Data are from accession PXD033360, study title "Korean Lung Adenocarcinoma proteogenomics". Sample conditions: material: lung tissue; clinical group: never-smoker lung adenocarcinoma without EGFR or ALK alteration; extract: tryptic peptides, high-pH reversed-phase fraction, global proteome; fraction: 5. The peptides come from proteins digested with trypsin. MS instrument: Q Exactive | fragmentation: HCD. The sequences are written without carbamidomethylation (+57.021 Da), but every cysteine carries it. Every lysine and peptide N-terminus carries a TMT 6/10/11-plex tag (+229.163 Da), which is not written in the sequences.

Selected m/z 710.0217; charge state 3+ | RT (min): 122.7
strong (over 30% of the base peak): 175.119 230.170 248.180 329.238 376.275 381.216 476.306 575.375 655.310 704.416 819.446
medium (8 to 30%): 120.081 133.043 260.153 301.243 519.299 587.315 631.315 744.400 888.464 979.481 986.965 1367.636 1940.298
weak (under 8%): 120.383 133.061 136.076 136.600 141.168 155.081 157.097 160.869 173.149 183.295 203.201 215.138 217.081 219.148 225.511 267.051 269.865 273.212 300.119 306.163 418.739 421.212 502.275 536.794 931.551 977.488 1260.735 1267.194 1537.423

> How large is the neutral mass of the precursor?
The m/z less the proton mass (1.00728), all multiplied by 3, is 2127.043 Da.

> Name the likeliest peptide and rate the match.
VFVEDCATTDLESTRR
Chance of being right: 99%

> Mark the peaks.
120.081 -> immonium F, 133.043 -> immonium C(cam), 175.119 -> y1, 217.081 -> TD internal, 230.170 -> intact tag, 260.153 -> y4 2+, 301.243 -> a1, 329.238 -> b1, 381.216 -> y6 2+, 476.306 -> b2, 502.275 -> y4-NH3, 519.299 -> y4, 575.375 -> b3, 631.315 -> y5-NH3, 655.310 -> y11 2+, 704.416 -> b4, 744.400 -> y6-NH3, 819.446 -> b5, 979.481 -> b6, 1367.636 -> b10

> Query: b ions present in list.
b1, b2, b3, b4, b5, b6 and b10.

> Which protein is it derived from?
Neutrophil cytosol factor 2 (NCF2, P19878), residues 509 to 524.

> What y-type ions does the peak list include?
y1, y4, y6 and y11.